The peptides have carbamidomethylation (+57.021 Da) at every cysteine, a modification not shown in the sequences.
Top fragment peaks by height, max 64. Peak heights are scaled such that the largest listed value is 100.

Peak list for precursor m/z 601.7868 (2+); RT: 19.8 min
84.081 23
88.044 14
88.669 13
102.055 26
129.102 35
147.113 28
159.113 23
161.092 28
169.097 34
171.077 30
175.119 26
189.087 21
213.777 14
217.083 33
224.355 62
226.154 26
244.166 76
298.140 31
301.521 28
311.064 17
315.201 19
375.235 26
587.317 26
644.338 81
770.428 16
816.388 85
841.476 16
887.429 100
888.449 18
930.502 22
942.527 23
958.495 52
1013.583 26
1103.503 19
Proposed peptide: VSEAGDGPDTVR 99%
PTMs: none | Formula: C48H79N15O21 | Calculated mass: 1201.5575 Da | Mass error: +1.3 ppm | Matched intensity: 47% | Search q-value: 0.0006 | Protein match: DUF5998 family protein (OGH68_27925, A0ABY6IG50) | Species: Streptomyces peucetius
What each peak is: immonium E 102.06 | a(2) 159.11 | b(2)-H2O 169.10 | y(1) 175.12 | int(SE-CO) 189.09 | int(SE) 217.08 | b(3)-H2O 298.14 | y(3) 375.24 | y(5) 587.32 | y(6) 644.34 | y(8) 816.39 | y(9) 887.43 | y(11) 1103.50

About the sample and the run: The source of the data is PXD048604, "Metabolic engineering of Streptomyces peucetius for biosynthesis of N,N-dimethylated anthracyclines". The origin of the sample is Streptomyces peucetius subsp. caesius. Cleaved with trypsin. The instrument was Q Exactive HF, and the fragmentation method was HCD.